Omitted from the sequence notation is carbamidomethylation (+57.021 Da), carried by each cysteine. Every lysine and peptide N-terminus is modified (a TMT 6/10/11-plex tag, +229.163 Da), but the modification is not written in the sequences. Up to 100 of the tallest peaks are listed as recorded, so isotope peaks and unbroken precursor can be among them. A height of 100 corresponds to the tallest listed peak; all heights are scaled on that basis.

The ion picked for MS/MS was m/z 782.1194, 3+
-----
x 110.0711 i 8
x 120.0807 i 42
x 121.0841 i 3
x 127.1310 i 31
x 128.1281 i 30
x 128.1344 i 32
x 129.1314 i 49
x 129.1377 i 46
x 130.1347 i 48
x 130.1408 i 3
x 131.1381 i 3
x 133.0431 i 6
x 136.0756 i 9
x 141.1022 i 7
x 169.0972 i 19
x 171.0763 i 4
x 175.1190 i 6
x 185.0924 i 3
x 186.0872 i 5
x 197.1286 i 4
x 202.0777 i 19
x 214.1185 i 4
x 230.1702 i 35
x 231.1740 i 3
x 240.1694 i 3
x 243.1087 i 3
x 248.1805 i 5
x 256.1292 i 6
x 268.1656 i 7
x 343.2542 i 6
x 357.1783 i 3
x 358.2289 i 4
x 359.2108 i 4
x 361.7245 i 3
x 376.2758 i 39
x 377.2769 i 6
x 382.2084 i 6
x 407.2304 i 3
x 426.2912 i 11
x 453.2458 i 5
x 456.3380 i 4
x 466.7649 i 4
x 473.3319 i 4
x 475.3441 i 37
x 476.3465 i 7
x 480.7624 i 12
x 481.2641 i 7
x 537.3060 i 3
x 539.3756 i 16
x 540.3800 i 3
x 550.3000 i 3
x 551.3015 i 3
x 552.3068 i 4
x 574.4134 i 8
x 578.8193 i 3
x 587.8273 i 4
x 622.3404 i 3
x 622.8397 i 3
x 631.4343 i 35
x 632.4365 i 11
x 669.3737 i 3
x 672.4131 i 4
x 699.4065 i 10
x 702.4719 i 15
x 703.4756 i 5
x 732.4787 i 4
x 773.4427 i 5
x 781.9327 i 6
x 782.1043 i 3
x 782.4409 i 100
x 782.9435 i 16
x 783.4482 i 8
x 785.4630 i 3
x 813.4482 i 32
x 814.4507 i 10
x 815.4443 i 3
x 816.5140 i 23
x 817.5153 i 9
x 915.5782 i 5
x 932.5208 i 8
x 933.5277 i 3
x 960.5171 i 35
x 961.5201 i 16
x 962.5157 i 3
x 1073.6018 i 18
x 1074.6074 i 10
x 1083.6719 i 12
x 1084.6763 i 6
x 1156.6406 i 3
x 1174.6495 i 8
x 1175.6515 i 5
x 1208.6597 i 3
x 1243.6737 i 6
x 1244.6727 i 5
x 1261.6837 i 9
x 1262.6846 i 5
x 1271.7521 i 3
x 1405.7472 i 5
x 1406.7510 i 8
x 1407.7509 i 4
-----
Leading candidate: PVLCNFITSPAVNAGVVK, 0.99
Modified residues: only the fixed ones | Molecular formula: C101[13C]8H180N24[15N]2O28S | Cleavages seen: 15 of 17 | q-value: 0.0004 | Observed mass: 2343.336 Da | Stretches of unproven order: P1-V2, P10-A11
Fragment annotation: tag reporter 129.1314; tag reporter 130.1347; tag reporter 129.1377; F immonium 120.0807; y1 376.2758; y2 475.3441; b6 960.5171; y4 631.4343; tag ion 230.1702; tag reporter 128.1344; b5 813.4482; tag reporter 127.1310; tag reporter 128.1281; y6 816.5140; int PA 169.0972; b7 1073.6018; b6 isotope 961.5201; b3 539.3756; y5 702.4719; y9 1083.6719; b2 426.2912; y4 isotope 632.4365; b4 699.4065; b5 isotope 814.4507; b7 isotope 1074.6074; y6 isotope 817.5153; b9 1261.6837; b8 1174.6495; y3 574.4134; a6 932.5208; y2 isotope 476.3465; int PA-CO 141.1022; int PAV 268.1656; int SPA 256.1292; y1 isotope 377.2769; b9-H2O 1243.6737; y9 isotope 1084.6763; C(cam) immonium 133.0431; int PAVN 382.2084; b8 isotope 1175.6515; b9-H2O isotope 1244.6727; int NA 186.0872; y5 isotope 703.4756; b9 isotope 1262.6846; int PAVNA 453.2458; y7 915.5782; int VN 214.1185; b6 2nd isotope 962.5157; b8-H2O 1156.6406; tag ion isotope 231.1740; tag reporter 131.1381; F immonium isotope 121.0841; y11 1271.7521; b3 isotope 540.3800; int SP 185.0924; a6 isotope 933.5277; int TSPA 357.1783; int NAG 243.1087; tag reporter 130.1408

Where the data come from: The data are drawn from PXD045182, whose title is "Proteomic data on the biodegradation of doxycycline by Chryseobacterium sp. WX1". Organism(s): Chryseobacterium sp. P567. Experimental condition: strain: WX1; material: cells; time: 24 h; medium: doxycycline degradation medium. The protease here was trypsin. The fragmentation method was HCD, and the measurements were made on Orbitrap Exploris 480.